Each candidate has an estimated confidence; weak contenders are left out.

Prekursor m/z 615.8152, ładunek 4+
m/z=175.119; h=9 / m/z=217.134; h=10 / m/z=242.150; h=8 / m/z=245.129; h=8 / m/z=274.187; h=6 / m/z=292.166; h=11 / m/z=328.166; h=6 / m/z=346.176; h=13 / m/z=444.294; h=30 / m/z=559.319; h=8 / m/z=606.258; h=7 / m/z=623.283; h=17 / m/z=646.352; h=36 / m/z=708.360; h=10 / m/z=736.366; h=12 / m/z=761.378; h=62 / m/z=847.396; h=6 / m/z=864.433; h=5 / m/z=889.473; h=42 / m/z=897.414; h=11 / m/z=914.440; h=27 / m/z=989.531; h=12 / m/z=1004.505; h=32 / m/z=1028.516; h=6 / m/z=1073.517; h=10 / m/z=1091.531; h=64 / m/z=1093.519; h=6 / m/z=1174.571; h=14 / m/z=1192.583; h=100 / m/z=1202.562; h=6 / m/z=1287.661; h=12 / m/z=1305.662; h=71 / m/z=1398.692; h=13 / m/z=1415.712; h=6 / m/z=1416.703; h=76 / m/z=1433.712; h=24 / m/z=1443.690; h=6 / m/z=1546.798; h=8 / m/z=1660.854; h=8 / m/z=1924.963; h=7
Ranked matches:
1. YKPFTYNIQLTSDKDSDAVVR - almost certain, 99%
Chemical formula: C110H170N28O36; Monoisotopic mass: 2459.2333 Da; Mass error: -0.6 ppm; Matched intensity: 92%; Backbone bonds with an ion: 16 of 20; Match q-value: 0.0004; From protein: Hemocyanin C-terminal domain-containing protein (g.40487, A0A1B6GPL6); Measured neutral mass: 2459.232 Da; Residues whose order the peaks leave open: Y1-K2, P3-F4, T5-Y6, A18-V19
Identified fragments: 1192.583 (y11) | 1416.703 (y13-NH3) | 1305.662 (y12) | 1091.531 (y10) | 761.378 (y7) | 889.473 (y8) | 646.352 (y6) | 1004.505 (y9) | 444.294 (y4) | 914.440 (b7) | 1433.712 (y13) | 623.283 (internal PFTYN) | 1174.571 (y11-H2O) | 346.176 (internal PFT) | 736.366 (internal PFTYNI) | 1287.661 (y12-H2O) | 897.414 (b7-NH3) | 292.166 (b2) | 1073.517 (y10-H2O) | 217.134 (internal PF-CO) | 708.360 (y13-H2O++) | 175.119 (y1) | 245.129 (internal PF) | 242.150 (internal IQ) | 1546.798 (y14) | 559.319 (y5) | 1660.854 (y15) | 1924.963 (y17) | 328.166 (internal PFT-H2O) | 1415.712 (y13-H2O) | 274.187 (y2)

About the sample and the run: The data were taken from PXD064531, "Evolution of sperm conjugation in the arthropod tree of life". The sample: organism: Cuerna striata; material: spermatostyles (pooled from several males); extract: SDS-PAGE gel slice, in-gel tryptic digest; fraction: gel slice 2. Proteins were subjected to digestion with trypsin. The instrument was Orbitrap Fusion Lumos.